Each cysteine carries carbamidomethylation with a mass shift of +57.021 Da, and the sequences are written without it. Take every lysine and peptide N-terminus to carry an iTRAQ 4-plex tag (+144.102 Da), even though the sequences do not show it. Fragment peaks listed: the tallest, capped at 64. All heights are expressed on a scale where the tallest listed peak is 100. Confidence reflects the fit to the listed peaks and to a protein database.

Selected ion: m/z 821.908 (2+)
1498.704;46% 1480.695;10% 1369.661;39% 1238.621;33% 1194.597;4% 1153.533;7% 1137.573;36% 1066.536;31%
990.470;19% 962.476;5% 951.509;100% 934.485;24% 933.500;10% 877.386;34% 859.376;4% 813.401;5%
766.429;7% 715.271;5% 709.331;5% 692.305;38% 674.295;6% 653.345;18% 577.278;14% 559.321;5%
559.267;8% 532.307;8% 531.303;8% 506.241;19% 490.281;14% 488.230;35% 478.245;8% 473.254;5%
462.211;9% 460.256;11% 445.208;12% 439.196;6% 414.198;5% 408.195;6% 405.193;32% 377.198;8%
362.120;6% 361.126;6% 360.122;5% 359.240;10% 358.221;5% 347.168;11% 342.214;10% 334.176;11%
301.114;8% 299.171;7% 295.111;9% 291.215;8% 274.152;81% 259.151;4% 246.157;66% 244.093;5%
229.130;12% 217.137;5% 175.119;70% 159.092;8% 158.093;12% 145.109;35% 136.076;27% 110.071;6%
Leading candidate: EMTADQGLYMLAR - 99%
Formula: C67[13C]3H115N18[15N]O22S2 | Monoisotopic mass: 1641.7976 Da | Share of listed intensity explained: 82% | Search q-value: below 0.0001 | From protein: Epididymal-specific lipocalin-8 (Lcn8, Q924P3) | Organism: Mus musculus | Precursor neutral mass: 1641.801 Da | Order not shown by the fragments: Q6-G7
Fragment assignments:
951.51  y8
274.15  b1
175.12  y1
246.16  y2
1369.66  y12
692.31  b5
1137.57  y10
488.23  b3-H2O
145.11  intact tag
877.39  b7
1238.62  y11
405.19  b2
1066.54  y9
136.08  immonium Y
934.49  y8-NH3
990.47  b8
506.24  b3
653.35  y5
490.28  y4
577.28  b4
158.09  y1-NH3
229.13  y2-NH3
334.18  internal GLY
342.21  y3-NH3
359.24  y3
295.11  internal YM
478.25  a3
301.11  internal DQG
559.27  b4-H2O
377.20  a2
299.17  internal QGL
1153.53  b9
766.43  y6
408.20  internal LYM
674.30  b5-H2O
962.48  a8
244.09  internal DQ
813.40  prec-NH3^2
414.20  internal DQGL
473.25  y4-NH3
859.38  b7-H2O

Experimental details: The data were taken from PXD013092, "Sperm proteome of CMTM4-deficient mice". Source organism: Mus musculus. Conditions of this sample: material: sperm; itraq mix: Cmtm4 knockout and wild type. Proteins were subjected to digestion with trypsin. Tandem mass spectra were obtained on Q Exactive.